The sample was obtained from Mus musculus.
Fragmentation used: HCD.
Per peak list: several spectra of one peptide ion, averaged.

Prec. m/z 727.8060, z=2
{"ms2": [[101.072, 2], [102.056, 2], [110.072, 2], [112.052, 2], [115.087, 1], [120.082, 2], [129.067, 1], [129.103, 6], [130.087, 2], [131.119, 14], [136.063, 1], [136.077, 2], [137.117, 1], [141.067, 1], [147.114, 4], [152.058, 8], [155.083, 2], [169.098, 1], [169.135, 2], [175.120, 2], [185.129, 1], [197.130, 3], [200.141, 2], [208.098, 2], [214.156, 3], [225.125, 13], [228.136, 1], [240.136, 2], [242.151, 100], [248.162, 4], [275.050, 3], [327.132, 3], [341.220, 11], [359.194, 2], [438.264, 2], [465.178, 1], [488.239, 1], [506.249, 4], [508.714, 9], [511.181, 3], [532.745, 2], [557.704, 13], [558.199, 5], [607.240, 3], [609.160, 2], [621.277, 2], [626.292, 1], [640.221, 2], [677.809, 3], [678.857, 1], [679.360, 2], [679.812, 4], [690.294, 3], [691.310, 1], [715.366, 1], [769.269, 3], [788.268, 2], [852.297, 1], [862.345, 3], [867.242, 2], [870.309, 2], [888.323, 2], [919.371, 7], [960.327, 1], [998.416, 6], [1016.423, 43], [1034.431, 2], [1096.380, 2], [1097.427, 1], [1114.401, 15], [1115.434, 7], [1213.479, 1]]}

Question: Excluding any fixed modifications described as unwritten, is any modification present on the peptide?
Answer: Yes. The peptide carries the following: phosphorylation on S8.

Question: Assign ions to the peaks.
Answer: {"y1 +K": 147.114, "y2 +T": 248.162, "y4 +EE": 506.249, "y5 +D": 621.277, "y8 +GDS[+79.9663]": 960.327, "y10 +PG": 1114.401, "y10++": 557.704, "y11 +V": 1213.479, "y11++": 607.240, "b2 +LQ": 242.151, "b3 +V": 341.220, "y1-H2O": 129.103, "y1-NH3": 130.087, "y3-H2O": 359.194, "y4-H2O": 488.239, "y6-H3PO4": 690.294, "y8-H3PO4": 862.345, "y9-H3PO4": 919.371, "y10-H3PO4": 1016.423, "y10-H2O": 1096.380, "y10-H3PO4++": 508.714, "b2-NH3": 225.125, "a2": 214.156, "int(PG)": 155.083, "int(VP-CO)": 169.135, "int(VP)": 197.130, "int(QV-CO)": 200.141, "int(QV)": 228.136, "int(PGGD)": 327.132, "int(PGGDS[+79.9663]D)": 609.160, "immonium Q": 101.072, "immonium E": 102.056, "y10++ 13C": 558.199}

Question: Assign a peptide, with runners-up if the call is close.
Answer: LQVPGGDS[+79.9663]DEETK (prob. 99%)

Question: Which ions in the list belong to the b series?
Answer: b2 and b3.

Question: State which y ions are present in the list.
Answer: y1, y2, y4, y5, y8, y10 and y11.

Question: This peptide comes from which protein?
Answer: Obscurin (Obscn, A2AAJ9), residues 6505 to 6517.

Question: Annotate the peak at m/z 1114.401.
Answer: m/z 1114.401 is y10: the last 10 residues (PGGDSDEETK), charge 1+.